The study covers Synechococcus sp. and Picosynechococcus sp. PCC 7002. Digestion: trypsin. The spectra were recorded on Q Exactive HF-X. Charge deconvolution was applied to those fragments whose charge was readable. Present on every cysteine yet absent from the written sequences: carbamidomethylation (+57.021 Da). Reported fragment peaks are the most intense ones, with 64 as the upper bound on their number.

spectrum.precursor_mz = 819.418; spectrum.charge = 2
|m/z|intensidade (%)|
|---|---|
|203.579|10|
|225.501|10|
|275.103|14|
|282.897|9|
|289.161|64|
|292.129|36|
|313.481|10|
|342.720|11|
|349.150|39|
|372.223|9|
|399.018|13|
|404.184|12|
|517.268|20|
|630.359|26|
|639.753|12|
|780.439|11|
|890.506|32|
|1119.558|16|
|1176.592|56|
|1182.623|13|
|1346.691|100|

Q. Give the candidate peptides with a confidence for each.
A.
#1 YQGLGNDFILLDNR 90%
#2 YQGLGNDFILIDNR 10%

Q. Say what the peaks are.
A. 275.103: b2-NH3 | 289.161: y2 | 292.129: b2 | 349.150: b3 | 404.184: y3 | 517.268: y4 | 630.359: y5 | 890.506: y7 | 1119.558: y9 | 1176.592: y10 | 1346.691: y12

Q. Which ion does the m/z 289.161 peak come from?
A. The peak at m/z 289.161 belongs to y2, i.e. the last 2 residues (NR), charge 1+.

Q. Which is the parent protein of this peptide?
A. Diaminopimelate epimerase (dapF, B1XP39, Picosynechococcus sp.), residues 8 to 21 (other genes whose proteins hold it: 1).

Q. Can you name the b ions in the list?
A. b2 and b3.